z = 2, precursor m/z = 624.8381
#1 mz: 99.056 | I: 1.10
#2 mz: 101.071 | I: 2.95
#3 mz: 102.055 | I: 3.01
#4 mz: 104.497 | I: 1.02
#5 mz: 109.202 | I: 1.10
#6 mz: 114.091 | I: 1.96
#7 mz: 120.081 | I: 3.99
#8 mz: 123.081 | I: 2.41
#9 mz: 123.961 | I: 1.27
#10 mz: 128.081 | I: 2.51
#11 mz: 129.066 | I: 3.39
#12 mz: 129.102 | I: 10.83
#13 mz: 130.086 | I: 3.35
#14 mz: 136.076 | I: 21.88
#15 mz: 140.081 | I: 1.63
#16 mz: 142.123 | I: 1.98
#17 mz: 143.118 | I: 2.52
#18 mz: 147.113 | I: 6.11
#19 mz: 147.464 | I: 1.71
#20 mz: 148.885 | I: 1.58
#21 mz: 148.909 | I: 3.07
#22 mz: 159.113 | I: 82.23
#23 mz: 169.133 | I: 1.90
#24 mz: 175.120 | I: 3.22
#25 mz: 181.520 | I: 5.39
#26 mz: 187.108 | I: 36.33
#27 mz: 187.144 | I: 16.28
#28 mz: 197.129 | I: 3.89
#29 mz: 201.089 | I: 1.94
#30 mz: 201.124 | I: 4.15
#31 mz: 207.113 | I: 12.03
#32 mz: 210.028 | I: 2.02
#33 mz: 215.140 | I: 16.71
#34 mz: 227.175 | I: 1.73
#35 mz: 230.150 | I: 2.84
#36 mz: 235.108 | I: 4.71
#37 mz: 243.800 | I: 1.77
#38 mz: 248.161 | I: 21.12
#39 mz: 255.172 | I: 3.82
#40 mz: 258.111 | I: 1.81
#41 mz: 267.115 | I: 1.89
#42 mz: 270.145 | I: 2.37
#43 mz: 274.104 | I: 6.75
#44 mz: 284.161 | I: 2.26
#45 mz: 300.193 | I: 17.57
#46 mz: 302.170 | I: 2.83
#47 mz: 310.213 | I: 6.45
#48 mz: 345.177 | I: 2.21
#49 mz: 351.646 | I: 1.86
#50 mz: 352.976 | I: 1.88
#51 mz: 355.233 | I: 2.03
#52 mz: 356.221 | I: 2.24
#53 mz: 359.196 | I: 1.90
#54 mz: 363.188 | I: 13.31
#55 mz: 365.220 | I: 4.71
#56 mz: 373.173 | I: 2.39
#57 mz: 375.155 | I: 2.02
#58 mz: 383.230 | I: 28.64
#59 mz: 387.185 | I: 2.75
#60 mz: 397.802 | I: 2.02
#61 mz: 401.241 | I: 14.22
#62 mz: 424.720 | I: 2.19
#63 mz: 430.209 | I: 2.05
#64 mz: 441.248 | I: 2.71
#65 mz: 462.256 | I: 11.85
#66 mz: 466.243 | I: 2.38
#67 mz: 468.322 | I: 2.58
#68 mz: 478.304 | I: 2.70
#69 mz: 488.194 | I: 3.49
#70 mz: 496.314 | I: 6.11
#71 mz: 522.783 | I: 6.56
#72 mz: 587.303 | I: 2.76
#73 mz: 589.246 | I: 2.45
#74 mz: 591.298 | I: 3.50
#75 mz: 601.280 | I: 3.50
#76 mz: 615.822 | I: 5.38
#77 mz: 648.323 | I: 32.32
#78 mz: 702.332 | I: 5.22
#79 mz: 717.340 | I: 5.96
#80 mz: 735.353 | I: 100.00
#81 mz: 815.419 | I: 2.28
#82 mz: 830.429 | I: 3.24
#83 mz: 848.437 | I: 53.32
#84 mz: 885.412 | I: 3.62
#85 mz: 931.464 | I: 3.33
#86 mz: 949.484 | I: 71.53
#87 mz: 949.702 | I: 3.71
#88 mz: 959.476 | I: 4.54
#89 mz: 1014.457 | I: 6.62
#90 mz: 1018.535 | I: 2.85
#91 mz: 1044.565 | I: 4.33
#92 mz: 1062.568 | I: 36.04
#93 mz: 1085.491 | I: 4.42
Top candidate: SVLTISGEVDTK 0.99
Chemical formula: C53H93N13O21
Explained intensity: 77%
Bonds covered: 10 of 11
From protein: Voltage-dependent anion-selective channel protein 2 (KIW84_025012, A0A9D4YH14)
Protein's organism: Pisum sativum
Precursor neutral mass: 1247.662 Da
Order taken from the database: S1-V2
What each peak is: 147.113 is y1; 248.161 is y2; 363.188 is y3; 462.256 is y4; 591.298 is y5; 648.323 is y6; 735.353 is y7; 848.437 is y8; 424.720 is y8²⁺; 949.484 is y9; 1062.568 is y10; 187.108 is b2; 300.193 is b3; 401.241 is b4; 129.102 is y1-H2O; 130.086 is y1-NH3; 230.150 is y2-H2O; 345.177 is y3-H2O; 717.340 is y7-H2O; 830.429 is y8-H2O; 466.243 is y9-H2O²⁺; 1044.565 is y10-H2O; 522.783 is y10-H2O²⁺; 383.230 is b4-H2O; 496.314 is b5-H2O; 159.113 is a2; 187.144 is int. LT-CO; 197.129 is int. LT-H2O; 201.124 is int. IS; 215.140 is int. LT; 274.104 is int. SGE; 284.161 is int. TIS-H2O; 302.170 is int. TIS; 359.196 is int. TISG; 373.173 is int. SGEV; 102.055 is E immonium

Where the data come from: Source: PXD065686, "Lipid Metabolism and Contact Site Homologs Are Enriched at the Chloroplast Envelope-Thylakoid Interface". The biological source of the sample is Lathyrus oleraceus. Conditions of this sample: material: chloroplast membrane fraction; extract: sucrose gradient membrane fraction, in-gel tryptic digest. Protein digestion was performed with trypsin. The instrument was Orbitrap Eclipse.